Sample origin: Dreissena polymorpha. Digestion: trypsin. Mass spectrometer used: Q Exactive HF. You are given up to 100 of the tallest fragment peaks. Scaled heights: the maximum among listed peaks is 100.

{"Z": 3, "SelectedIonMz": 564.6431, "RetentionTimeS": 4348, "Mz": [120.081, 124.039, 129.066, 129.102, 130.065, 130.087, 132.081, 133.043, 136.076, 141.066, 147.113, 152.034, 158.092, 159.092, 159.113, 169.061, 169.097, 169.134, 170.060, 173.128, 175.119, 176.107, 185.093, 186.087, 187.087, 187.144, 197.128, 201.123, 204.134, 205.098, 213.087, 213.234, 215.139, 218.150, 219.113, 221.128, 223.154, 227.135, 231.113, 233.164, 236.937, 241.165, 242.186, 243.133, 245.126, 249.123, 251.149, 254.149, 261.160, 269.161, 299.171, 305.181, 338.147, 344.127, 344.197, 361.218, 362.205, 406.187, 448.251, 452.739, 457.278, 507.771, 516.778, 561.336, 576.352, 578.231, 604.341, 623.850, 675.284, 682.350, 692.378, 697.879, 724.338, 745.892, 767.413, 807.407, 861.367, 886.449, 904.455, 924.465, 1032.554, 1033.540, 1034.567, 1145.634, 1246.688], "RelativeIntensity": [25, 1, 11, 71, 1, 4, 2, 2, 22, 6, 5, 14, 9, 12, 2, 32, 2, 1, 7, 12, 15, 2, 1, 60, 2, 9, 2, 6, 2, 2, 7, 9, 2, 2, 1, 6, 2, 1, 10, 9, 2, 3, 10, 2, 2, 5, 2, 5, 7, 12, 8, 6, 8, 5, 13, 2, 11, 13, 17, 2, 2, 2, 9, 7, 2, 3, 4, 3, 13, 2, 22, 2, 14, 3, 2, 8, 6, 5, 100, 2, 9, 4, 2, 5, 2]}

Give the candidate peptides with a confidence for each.
GQLFTLKPDMLSVSR [near certain, 99%]

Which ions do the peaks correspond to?
Imm-F (120.081) | a2 (158.092) | b2-NH3 (169.061) | internal LS-CO (173.128) | y1 (175.119) | internal PD-CO (185.093) | b2 (186.087) | internal TL-CO (187.144) | internal TL-H2O (197.128) | internal LS (201.123) | internal PD (213.087) | internal TL (215.139) | internal FT-CO (221.128) | internal FT-H2O (231.113) | internal LF-CO (233.164) | internal LK (242.186) | y2-NH3 (245.126) | internal FT (249.123) | internal LF (261.160) | b3 (299.171) | internal PDM (344.127) | y3-NH3 (344.197) | y3 (361.218) | internal LFT (362.205) | y4 (448.251) | y8 2+ (452.739) | y9-H2O 2+ (507.771) | y9 2+ (516.778) | y5 (561.336) | y11 2+ (623.850) | y6 (692.378) | y7 (807.407) | y8-H2O (886.449) | y8 (904.455) | y9 (1032.554) | y10 (1145.634) | y11 (1246.688)